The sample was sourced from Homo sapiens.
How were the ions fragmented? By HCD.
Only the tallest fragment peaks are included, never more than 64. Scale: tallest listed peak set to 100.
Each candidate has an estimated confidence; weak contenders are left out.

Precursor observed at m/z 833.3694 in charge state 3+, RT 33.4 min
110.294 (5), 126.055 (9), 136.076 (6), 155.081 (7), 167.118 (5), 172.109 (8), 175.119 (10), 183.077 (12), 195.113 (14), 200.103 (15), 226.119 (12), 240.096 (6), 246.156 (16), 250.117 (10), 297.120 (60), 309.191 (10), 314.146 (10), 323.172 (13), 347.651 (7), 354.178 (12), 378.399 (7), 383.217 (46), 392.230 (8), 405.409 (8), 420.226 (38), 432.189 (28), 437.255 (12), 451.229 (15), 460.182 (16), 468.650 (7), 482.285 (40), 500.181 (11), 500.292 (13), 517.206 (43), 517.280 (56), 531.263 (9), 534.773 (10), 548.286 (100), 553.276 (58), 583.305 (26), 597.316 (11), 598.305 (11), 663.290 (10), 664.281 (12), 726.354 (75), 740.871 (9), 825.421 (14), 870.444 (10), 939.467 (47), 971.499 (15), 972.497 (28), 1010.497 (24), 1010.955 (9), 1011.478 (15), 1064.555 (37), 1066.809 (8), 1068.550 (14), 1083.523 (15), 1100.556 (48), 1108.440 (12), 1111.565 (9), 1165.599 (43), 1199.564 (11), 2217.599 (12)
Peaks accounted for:
* 175.12 = y1
* 246.16 = y2
* 383.22 = y3
* 482.29 = y4
* 597.32 = y5
* 726.35 = y6
* 825.42 = y7
* 939.47 = y8
* 1010.50 = y9
* 1111.57 = y10
* 1010.96 = y20++
* 200.10 = b2
* 314.15 = b3
* 183.08 = b2-NH3
* 297.12 = b3-NH3
* 460.18 = b4-NH3
* 517.21 = b5-NH3
* 663.29 = b6-H2O
* 664.28 = b6-NH3
* 1108.44 = b11-NH3
* 172.11 = a2
* 136.08 = imm Y
Peptide call: QANYGFSNDGASSSTANVEDVHAR isolated at M+1 (90%)
Mods: none
Monoisotopic mass: 2496.0902 Da
Explained intensity: 39%
Bond coverage: 13 of 23
Protein match: 17S U2 SnRNP complex component HTATSF1 (HTATSF1, O43719)
Measured neutral mass: 2497.086 Da (M+1 peak)
Stretches of unproven order: Q1-A2, G5-S14